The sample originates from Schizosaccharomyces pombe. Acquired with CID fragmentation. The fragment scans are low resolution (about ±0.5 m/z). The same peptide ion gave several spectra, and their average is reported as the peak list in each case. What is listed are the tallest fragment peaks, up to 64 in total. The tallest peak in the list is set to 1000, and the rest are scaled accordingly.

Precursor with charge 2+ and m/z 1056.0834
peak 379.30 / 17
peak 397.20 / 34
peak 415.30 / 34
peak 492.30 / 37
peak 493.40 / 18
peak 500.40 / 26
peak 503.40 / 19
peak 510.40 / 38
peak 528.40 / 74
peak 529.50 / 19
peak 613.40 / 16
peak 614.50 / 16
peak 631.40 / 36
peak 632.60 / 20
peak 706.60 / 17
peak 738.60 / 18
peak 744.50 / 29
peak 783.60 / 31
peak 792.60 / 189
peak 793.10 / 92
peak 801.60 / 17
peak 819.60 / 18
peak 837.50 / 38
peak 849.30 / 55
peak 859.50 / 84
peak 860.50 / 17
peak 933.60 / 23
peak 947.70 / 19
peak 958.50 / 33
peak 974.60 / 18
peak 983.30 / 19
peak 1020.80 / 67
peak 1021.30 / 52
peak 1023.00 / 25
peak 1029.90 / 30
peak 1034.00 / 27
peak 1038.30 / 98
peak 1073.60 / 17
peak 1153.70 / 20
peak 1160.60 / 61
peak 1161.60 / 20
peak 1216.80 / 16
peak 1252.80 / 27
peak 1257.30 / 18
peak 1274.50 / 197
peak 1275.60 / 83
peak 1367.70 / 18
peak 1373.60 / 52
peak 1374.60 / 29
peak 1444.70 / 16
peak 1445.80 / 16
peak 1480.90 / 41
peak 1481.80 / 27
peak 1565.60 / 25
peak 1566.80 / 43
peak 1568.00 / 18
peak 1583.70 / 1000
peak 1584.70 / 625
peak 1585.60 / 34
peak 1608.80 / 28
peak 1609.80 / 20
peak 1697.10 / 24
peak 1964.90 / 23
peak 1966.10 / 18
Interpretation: LSTLIPLVNSDVDIQQEVK [confident]
PTMs: none | Elemental formula: C93H159N23O32 | Calculated mass: 2110.1522 Da | Matched intensity: 84% | Bond coverage: 12 of 18 | From protein: Nucleoporin nup189 (nup189, Q9UTK4) | Position in protein: 1387-1405 | Organism: Schizosaccharomyces pombe
Marked peaks:
| m/z | ion |
|---|---|
| 631.40 | y5 |
| 744.50 | y6 |
| 859.50 | y7 |
| 958.50 | y8 |
| 1160.60 | y10 |
| 1274.50 | y11 |
| 1373.60 | y12 |
| 1583.70 | y14 |
| 792.60 | y14++ |
| 1697.10 | y15 |
| 849.30 | y15++ |
| 415.30 | b4 |
| 528.40 | b5 |
| 837.50 | b8 |
| 1038.30 | b10 |
| 1153.70 | b11 |
| 1252.80 | b12 |
| 1367.70 | b13 |
| 1480.90 | b14 |
| 1608.80 | b15 |
| 1964.90 | b18 |
| 1566.80 | y14-NH3 |
| 783.60 | y14-H2O++ |
| 397.20 | b4-H2O |
| 510.40 | b5-H2O |
| 933.60 | b9-H2O |
| 1020.80 | b10-H2O |
| 500.40 | a5 |
| 529.50 | b5 isotope |
| 632.60 | y5 isotope |
| 860.50 | y7 isotope |
| 1161.60 | y10 isotope |
| 1275.60 | y11 isotope |
| 1374.60 | y12 isotope |
| 1481.80 | b14 isotope |
| 1568.00 | y14-NH3 isotope |
| 1584.70 | y14 isotope |
| 1609.80 | b15 isotope |
| 1966.10 | b18 isotope |